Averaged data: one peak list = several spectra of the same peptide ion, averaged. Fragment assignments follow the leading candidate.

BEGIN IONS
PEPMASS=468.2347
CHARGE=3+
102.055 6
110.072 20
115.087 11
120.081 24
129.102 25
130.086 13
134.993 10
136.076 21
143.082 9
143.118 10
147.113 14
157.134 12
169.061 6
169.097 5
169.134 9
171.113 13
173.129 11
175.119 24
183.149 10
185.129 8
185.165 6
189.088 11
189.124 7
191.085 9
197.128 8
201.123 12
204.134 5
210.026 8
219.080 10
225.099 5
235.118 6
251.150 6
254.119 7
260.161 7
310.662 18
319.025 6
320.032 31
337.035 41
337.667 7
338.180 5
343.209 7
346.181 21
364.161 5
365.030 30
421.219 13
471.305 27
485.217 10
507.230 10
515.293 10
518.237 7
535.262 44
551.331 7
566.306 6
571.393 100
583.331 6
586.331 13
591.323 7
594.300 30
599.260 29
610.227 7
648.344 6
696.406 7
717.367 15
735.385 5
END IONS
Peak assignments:
H immonium	110.072
Y immonium	136.076
b2-NH3	169.061
y1	175.119
b7-NH3++	337.667
b7++	346.181
y3-CH4SO	421.219
y3	485.217
y4-CH4SO	535.262
a6	566.306
b6	594.300
y4	599.260
y5-CH4SO	648.344
Possible sequences: {"GQSHLAPINYM[+15.9949]R": 0.90}
Modified residues: oxidation on M11
Molecular formula: C60H95N19O18S
Calculated mass: 1401.6823 Da
Bonds covered: 5 of 11
Protein: DNA mismatch repair protein MutS (mutS, P23909)

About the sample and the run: The specimen is from Escherichia coli. Fragmented by HCD.